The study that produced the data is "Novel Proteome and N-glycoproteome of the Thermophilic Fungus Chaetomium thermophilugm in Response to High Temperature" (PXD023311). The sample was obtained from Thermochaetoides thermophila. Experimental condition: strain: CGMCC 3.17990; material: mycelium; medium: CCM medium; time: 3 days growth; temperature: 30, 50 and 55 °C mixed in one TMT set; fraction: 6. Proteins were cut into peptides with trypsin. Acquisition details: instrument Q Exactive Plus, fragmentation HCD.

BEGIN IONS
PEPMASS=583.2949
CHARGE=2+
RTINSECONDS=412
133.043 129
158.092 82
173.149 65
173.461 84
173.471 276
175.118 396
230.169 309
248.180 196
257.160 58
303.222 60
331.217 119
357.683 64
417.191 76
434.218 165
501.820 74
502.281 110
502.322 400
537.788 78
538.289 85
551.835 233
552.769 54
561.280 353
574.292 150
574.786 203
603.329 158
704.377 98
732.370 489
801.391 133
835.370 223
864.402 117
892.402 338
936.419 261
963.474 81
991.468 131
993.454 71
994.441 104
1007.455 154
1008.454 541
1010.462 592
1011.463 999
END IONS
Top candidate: [TMT6plex]-TGNTEC[Carbamidomethyl]VR (firm, 99%)
Calculated mass: 1164.5760 Da
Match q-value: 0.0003
Protein's organism: Chaetomium thermophilum
Neutral mass: 1164.575 Da
Residues whose order the peaks leave open: G2-N3
Fragment annotation:
175.118 y1
434.218 y3
835.370 y7
331.217 b1
502.281 b3
603.329 b4
732.370 b5
892.402 b6
991.468 b7
158.092 y1-17
257.160 y2-17
417.191 y3-17
303.222 a1
704.377 a5
864.402 a6
963.474 a7
574.292 precursor-18^2
574.786 precursor-17^2
133.043 C(cam) immonium
230.169 cleaved tag